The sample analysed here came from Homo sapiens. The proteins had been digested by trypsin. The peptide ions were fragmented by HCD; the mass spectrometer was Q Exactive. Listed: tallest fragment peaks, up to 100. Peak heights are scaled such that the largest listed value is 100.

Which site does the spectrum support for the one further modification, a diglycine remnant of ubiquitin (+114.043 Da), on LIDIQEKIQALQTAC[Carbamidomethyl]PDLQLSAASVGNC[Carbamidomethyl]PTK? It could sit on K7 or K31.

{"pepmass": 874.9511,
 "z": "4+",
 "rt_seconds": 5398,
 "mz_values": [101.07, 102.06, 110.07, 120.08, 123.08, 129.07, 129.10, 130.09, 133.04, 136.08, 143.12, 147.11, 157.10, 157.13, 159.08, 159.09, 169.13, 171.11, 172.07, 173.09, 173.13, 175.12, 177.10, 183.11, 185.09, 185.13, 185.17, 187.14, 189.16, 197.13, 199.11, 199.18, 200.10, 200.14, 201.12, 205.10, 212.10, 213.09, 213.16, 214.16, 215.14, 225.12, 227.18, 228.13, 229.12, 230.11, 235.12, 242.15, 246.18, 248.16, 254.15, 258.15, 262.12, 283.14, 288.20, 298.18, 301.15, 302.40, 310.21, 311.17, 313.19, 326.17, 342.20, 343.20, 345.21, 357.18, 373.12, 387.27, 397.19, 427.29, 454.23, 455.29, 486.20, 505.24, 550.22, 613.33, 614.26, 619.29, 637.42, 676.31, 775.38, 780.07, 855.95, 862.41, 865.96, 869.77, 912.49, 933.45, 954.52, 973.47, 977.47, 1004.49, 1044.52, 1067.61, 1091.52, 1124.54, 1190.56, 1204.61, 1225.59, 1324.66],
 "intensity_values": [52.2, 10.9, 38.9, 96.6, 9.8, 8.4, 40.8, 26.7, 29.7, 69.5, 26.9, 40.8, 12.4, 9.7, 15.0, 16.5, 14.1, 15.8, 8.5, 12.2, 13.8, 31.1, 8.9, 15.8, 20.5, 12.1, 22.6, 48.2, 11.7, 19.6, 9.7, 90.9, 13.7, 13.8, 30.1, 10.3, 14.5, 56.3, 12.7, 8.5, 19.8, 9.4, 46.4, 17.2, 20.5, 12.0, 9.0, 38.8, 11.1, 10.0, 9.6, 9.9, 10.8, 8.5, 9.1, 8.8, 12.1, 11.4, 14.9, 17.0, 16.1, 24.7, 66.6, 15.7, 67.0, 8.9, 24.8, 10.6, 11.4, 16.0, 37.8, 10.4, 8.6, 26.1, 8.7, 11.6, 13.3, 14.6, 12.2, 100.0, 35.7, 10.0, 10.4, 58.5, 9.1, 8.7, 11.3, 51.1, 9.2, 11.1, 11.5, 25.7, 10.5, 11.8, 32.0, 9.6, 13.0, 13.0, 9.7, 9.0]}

The ion evidence from y3 at 345.21, y6 at 676.31 and y8 at 862.41 matches a modified K7 and not a modification on K31. The site is K7, and the peptide is written LIDIQEK[GG]IQALQTAC[Carbamidomethyl]PDLQLSAASVGNC[Carbamidomethyl]PTK.

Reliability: 99%
Assignments:
  101.07 Q immonium
  102.06 E immonium
  129.10 y1-H2O
  130.09 y1-NH3
  133.04 C(cam) immonium
  147.11 y1
  199.18 a2
  212.10 internal SAA-H2O
  227.18 b2
  230.11 internal SAA
  248.16 y2
  258.15 internal ASV
  283.14 internal QTA-H2O
  301.15 internal QTA
  313.19 internal IQA
  326.17 internal PDL
  342.20 b3
  343.20 internal LQT
  345.21 y3
  357.18 internal DIQ
  373.12 internal C[Carbamidomethyl]PD
  427.29 a4
  454.23 internal PDLQ
  455.29 b4
  486.20 internal C[Carbamidomethyl]PDL
  505.24 y4
  613.33 internal IQEK[GG]
  619.29 y5
  676.31 y6
  775.38 y7
  862.41 y8
  933.45 y9
  954.52 b7
  1004.49 y10
  1067.61 b8
  1091.52 y11
  1204.61 y12